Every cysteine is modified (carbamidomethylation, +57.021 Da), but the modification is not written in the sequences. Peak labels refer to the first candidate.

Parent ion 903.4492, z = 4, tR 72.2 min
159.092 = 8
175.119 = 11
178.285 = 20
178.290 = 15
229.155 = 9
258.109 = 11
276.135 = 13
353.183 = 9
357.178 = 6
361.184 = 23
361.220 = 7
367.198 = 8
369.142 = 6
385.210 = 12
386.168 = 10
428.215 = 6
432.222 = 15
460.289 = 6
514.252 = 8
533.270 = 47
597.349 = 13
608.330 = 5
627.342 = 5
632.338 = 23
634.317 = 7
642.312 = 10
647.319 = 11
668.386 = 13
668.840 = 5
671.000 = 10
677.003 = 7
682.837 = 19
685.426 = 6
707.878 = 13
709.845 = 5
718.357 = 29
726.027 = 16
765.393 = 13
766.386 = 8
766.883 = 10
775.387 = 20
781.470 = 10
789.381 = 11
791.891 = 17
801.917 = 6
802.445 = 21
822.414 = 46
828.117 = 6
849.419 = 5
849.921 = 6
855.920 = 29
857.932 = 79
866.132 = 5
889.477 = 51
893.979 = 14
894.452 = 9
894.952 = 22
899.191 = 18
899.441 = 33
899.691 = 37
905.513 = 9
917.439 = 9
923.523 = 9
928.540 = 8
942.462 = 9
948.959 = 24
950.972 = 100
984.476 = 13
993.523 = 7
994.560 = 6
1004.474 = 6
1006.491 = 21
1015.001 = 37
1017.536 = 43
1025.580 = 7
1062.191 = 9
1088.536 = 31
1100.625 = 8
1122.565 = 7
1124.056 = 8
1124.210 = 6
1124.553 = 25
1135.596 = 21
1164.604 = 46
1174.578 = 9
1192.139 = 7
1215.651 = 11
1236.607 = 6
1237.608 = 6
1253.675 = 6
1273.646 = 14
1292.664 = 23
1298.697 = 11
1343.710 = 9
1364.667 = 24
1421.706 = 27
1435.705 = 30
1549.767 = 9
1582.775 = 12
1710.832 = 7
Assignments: {"175.12": "y1 +R", "361.22": "y3 +VS", "460.29": "y4 +V", "597.35": "y5 +H", "668.39": "y6 +A", "781.47": "y7 +L", "928.54": "y8 +F", "1100.63": "y10 +TA", "1215.65": "y11 +D", "608.33": "y11++", "1343.71": "y12 +Q", "707.88": "y13++ +A", "765.39": "y14++ +D", "822.41": "y15++ +N", "857.93": "y16++ +A", "950.97": "y17++ +W", "634.32": "y17+++", "1015.00": "y18++ +Q", "677.00": "y18+++", "1088.54": "y19++ +F", "726.03": "y19+++", "1124.06": "y20++ +A", "357.18": "b4", "428.22": "b5 +A", "993.52": "b10", "1122.57": "b11 +E", "1236.61": "b12 +N", "647.32": "b13++ +G", "1364.67": "b14 +A", "682.84": "b14++", "1435.71": "b15 +A", "718.36": "b15++", "1582.78": "b16 +F", "791.89": "b16++", "1710.83": "b17 +Q", "855.92": "b17++", "948.96": "b18++ +W", "984.48": "b19++ +A", "849.42": "y16-NH3++", "942.46": "y17-NH3++", "1006.49": "y18-NH3++", "709.85": "b15-NH3++", "899.19": "p-NH3++++", "276.14": "internal FQ", "159.09": "immonium W", "849.92": "y16-NH3++ M+1", "899.44": "p-NH3++++ M+1", "899.69": "p-NH3++++ M+2", "1237.61": "b12 M+1"}
Best match: AGLDAMIAHIENGAAFQWANDAQDTAFLAHVVSR
Reliability: 99%
Close rivals: n/a
Mods: none | Error: +7.0 ppm | Share of listed intensity explained: 54% | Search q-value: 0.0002 | Measured neutral mass: 3609.768 Da | Order not shown by the fragments: A1-D4, M6-I10, T25-A26, V32-S33

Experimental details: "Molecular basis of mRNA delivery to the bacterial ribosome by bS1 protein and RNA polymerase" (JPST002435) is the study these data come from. Origin (species): Escherichia coli. The sample: fraction: peptide SEC fraction 6. The enzyme used for digestion was trypsin. Spectra were acquired by HCD fragmentation; the instrument was Orbitrap Fusion Lumos.